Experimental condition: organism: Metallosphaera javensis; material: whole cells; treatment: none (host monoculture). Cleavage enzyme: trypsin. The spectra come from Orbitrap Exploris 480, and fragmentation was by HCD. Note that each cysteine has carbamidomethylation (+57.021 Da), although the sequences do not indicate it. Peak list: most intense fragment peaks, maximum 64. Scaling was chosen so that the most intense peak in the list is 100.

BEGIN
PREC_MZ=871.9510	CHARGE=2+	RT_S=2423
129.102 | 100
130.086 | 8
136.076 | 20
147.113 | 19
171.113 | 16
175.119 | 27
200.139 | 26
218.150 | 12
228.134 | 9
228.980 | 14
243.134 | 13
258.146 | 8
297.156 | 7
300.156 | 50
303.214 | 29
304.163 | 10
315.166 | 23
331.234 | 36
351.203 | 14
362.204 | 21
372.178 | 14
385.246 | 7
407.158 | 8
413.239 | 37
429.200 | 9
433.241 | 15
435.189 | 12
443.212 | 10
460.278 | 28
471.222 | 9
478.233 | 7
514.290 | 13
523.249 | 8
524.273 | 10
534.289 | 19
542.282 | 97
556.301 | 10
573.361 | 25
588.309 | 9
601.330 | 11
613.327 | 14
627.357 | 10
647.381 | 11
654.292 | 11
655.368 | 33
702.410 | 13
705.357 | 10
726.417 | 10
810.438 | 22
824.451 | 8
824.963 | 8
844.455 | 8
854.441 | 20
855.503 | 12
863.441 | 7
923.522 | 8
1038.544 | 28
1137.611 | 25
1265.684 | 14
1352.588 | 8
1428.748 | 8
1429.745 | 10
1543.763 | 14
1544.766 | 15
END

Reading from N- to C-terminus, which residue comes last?
Lysine, symbol K.

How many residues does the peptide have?
It has 15 residues.

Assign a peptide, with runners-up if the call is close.
AKDYQVDIYLTASQK
Est. probability: 99%
Other candidates: n/a

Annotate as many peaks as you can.
- 129.10: y(1)-H2O
- 130.09: y(1)-NH3
- 136.08: Y immonium
- 147.11: y(1)
- 200.14: b(2)
- 258.15: y(2)-NH3
- 297.16: b(3)-H2O
- 315.17: b(3)
- 362.20: y(3)
- 407.16: internal-DYQ
- 433.24: y(4)
- 478.23: b(4)
- 534.29: y(5)
- 647.38: y(6)
- 705.36: b(6)
- 810.44: y(7)
- 863.44: precursor-NH3^2
- 923.52: y(8)
- 1038.54: y(9)
- 1137.61: y(10)
- 1265.68: y(11)
- 1428.75: y(12)
- 1429.75: y(12) 13C
- 1543.76: y(13)
- 1544.77: y(13) 13C

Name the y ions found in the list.
y1, y3, y4, y5, y6, y7, y8, y9, y10, y11, y12 and y13.

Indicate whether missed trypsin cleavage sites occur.
Missed cleavage count: 1; located after K2.

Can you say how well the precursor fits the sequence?
Theoretical m/z = 871.9516, thus error = -0.7 ppm.

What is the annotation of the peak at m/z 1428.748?
The signal at m/z 1428.748 corresponds to y(12), namely the last 12 residues (YQVDIYLTASQK), charge 1+.